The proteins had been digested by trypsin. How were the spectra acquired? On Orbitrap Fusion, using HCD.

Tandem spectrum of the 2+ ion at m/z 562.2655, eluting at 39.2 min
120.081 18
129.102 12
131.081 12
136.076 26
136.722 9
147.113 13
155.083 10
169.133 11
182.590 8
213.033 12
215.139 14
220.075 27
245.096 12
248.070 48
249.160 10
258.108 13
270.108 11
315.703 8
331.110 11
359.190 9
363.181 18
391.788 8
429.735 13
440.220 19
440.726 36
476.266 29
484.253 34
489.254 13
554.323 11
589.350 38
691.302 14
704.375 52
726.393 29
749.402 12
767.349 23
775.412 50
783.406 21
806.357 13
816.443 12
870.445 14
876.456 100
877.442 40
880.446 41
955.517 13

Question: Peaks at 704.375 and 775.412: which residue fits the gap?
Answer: They sit 71.037 apart, and that matches alanine (A) (residue mass 71.037).

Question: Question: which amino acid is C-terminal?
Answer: R, that is, arginine.

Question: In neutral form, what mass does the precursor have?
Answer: Take the m/z, subtract 1.00728, multiply what remains by 2, and you get 1122.516 Da.

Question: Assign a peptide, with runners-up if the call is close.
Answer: {"SC[Carbamidomethyl]TADLLMGR": 0.99}

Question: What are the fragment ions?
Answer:
- 363.18: y3 +MGR
- 476.27: y4 +L
- 589.35: y5 +L
- 704.38: y6 +D
- 775.41: y7 +A
- 876.46: y8 +T
- 248.07: b2 +SC[Carbamidomethyl]
- 331.11: b3-H2O
- 220.08: a2

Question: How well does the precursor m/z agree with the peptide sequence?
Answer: Theory gives m/z 562.2654; the error is then +0.3 ppm.